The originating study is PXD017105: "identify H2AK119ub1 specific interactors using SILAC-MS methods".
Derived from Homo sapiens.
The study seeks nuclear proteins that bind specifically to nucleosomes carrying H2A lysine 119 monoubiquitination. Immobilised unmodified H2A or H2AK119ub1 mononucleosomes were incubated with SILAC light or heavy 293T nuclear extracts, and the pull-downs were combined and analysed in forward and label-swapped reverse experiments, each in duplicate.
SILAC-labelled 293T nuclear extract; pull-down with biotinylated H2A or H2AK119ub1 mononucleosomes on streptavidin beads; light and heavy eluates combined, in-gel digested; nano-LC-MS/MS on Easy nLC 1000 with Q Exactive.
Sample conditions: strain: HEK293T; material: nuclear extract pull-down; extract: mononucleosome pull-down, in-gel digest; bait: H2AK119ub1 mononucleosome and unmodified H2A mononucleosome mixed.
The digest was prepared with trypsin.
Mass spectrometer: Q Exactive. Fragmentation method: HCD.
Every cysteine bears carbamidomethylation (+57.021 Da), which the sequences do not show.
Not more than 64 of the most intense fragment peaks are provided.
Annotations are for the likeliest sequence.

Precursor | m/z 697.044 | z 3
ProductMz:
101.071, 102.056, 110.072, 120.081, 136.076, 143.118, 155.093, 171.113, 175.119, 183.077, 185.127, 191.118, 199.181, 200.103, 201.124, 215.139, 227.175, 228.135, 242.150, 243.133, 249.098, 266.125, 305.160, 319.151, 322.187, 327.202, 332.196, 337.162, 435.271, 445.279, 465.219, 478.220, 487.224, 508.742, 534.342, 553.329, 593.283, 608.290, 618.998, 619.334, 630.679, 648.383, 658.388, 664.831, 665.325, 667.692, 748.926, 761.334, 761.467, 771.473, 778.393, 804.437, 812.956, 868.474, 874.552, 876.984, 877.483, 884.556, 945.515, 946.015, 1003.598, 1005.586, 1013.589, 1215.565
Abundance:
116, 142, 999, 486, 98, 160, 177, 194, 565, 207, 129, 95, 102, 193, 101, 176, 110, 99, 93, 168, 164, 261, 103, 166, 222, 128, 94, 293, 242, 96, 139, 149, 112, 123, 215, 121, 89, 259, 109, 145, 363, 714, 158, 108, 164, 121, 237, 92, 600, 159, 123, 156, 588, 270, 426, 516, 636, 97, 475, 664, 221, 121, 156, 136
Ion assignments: no ion series assigned
Proposed peptide: unknown